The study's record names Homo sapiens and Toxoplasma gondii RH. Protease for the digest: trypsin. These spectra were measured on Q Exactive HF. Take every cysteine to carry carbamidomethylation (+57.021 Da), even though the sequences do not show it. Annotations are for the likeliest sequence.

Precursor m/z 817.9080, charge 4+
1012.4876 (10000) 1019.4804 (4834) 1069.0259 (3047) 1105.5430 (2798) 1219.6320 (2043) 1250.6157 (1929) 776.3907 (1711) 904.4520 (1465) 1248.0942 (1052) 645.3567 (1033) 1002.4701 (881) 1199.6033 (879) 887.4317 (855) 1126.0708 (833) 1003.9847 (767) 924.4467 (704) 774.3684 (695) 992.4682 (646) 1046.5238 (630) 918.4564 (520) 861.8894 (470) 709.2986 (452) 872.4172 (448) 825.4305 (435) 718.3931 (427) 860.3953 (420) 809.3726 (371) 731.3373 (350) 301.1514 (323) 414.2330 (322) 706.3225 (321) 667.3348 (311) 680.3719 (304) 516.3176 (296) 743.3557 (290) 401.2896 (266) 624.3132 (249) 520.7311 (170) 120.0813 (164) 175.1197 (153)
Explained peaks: 1012.4876 [b19 2+], 1019.4804 [y8], 1069.0259 [b20 2+], 776.3907 [y6], 904.4520 [y7], 645.3567 [y5], 1002.4701 [y8-NH3], 1199.6033 [b12], 887.4317 [y7-NH3], 1003.9847 [b19-NH3 2+], 774.3684 [b7], 860.3953 [y14 2+], 516.3176 [y4], 401.2896 [y3], 175.1197 [y1]
Best hit: TGTQEEKPVSAARPPETEDILDQMEDLLR
Confidence: probable
PTMs: none
Elemental formula: C137H226N38O52S
Intensity explained: 62%
Backbone bonds with an ion: 12 of 28
Order not shown by the fragments: T1-K7, P8-A12, R13-P15, E16-D19